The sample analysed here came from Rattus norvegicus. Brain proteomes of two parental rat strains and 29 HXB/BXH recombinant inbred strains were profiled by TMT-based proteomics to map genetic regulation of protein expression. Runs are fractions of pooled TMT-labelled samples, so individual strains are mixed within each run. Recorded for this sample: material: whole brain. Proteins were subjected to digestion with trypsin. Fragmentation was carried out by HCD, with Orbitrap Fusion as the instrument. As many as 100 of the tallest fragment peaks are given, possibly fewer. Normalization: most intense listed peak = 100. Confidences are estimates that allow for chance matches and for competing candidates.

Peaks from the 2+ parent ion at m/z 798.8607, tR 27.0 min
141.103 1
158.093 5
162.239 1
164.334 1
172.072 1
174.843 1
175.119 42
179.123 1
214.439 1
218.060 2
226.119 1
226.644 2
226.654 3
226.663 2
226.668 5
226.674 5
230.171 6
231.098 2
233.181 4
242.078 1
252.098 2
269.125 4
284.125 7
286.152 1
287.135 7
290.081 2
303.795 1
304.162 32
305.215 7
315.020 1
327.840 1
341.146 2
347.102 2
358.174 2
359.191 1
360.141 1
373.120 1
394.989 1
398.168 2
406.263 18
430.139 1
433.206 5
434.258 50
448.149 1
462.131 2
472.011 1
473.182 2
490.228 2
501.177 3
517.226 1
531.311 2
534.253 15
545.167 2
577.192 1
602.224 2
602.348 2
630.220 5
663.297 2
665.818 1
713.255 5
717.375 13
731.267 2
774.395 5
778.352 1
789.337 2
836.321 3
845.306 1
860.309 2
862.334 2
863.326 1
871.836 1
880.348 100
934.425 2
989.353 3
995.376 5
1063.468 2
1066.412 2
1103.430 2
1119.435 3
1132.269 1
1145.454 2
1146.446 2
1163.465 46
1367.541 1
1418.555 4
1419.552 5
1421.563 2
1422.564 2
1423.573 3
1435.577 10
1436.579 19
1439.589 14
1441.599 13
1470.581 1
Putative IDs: {"[TMTpro]-EPADGC[Carbamidomethyl]ETEER": "99%"}
Modifications: a TMTpro tag on the N-terminus and carbamidomethylation on C6
Error: +0.7 ppm
Explained intensity: 71%
Backbone bonds with an ion: 10 of 10
Taxon: Rattus norvegicus
Neutral mass: 1595.707 Da
Stretches of unproven order: none
Fragment matches:
880.348 → y7
434.258 → b1
1163.465 → y10
175.119 → y1
304.162 → y2
406.263 → a1
534.253 → y4
717.375 → b4
287.135 → y2-NH3
284.125 → internal PAD
305.215 → tag ion
630.220 → internal PADGC[Carbamidomethyl]E
995.376 → y8
774.395 → b5
158.093 → y1-NH3
433.206 → y3
501.177 → internal PADGC[Carbamidomethyl]
862.334 → y7-H2O
341.146 → internal PADG
1146.446 → y10-NH3
218.060 → internal GC[Carbamidomethyl]
602.348 → b3
231.098 → internal ET
290.081 → internal C[Carbamidomethyl]E
531.311 → b2
1063.468 → b7
1066.412 → y9
347.102 → internal GC[Carbamidomethyl]E
934.425 → b6
462.131 → internal DGC[Carbamidomethyl]E
663.297 → y5
1145.454 → y10-H2O
517.226 → y4-NH3
448.149 → internal GC[Carbamidomethyl]ET
360.141 → internal ETE
863.326 → y7-NH3
286.152 → y2-H2O